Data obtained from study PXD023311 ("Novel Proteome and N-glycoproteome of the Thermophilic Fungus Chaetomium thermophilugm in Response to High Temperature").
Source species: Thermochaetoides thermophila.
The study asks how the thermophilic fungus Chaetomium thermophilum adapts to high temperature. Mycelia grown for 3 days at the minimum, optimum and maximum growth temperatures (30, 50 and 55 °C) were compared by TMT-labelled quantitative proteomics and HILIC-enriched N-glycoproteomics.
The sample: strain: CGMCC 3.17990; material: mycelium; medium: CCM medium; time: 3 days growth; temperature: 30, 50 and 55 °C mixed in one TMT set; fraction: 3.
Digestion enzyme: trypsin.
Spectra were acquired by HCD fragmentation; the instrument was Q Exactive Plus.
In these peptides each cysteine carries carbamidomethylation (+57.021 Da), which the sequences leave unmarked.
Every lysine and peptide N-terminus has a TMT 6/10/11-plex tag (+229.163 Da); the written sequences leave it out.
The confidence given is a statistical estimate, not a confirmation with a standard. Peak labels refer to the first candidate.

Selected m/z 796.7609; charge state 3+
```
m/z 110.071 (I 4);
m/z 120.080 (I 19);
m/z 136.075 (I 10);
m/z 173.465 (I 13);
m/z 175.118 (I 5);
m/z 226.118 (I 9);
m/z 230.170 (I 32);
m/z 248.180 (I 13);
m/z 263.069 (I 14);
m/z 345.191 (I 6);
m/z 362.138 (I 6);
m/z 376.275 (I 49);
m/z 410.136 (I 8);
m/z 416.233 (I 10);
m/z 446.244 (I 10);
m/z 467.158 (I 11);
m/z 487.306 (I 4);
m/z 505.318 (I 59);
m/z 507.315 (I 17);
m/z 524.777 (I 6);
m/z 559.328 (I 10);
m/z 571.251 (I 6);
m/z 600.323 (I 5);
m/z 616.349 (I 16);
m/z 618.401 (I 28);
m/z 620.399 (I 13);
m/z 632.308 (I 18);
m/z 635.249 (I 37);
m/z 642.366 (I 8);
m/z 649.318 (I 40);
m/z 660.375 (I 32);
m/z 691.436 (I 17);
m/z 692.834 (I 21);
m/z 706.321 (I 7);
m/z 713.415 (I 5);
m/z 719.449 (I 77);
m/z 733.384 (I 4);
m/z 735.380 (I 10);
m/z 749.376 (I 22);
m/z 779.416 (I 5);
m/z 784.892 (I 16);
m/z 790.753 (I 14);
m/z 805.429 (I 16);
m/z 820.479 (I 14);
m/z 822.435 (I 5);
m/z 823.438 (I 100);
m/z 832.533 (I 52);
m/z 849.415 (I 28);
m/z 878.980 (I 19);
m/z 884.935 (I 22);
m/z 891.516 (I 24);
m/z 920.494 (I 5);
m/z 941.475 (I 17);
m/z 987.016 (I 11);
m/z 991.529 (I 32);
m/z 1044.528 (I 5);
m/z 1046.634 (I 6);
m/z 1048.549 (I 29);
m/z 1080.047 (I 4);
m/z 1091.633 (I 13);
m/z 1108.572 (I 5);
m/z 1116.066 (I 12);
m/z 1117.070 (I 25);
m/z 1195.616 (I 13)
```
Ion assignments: 376.28 (y1 +K) | 505.32 (y2 +E) | 618.40 (y3 +I) | 719.45 (y4 +T) | 832.53 (y5 +I) | 1046.63 (y7 +DV) | 446.24 (b2 +TD) | 559.33 (b3 +I) | 660.38 (b4 +T) | 823.44 (b5 +Y) | 920.49 (b6 +P) | 991.53 (b7 +A) | 1048.55 (b8 +G) | 1195.62 (b9 +F) | 487.31 (y2-H2O) | 642.37 (b4-H2O) | 805.43 (b5-H2O) | 790.75 (prec-H2O+++) | 226.12 (int(PAG)) | 263.07 (int(M(+15.99)D)) | 362.14 (int(M(+15.99)DV)) | 410.14 (int(FM(+15.99)D)) | 467.16 (int(GFM(+15.99)D)) | 635.25 (int(PAGFM(+15.99)D)) | 120.08 (imm(F)) | 136.08 (imm(Y)) | 230.17 (tag ion)
Suggested sequence: TDITYPAGFM(+15.99)DVITIEK (prob. 99%)
Error: -3.8 ppm | Intensity explained: 59% | Cleavages seen: 14 of 16 | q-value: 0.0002 | Protein match: 40S ribosomal protein S4 (CTHT_0012920, G0S1A6) | Protein positions: 78-94 | Species: Chaetomium thermophilum | Observed mass: 2387.261 Da | Order not fixed by the main ion series: T1-D2, D11-V12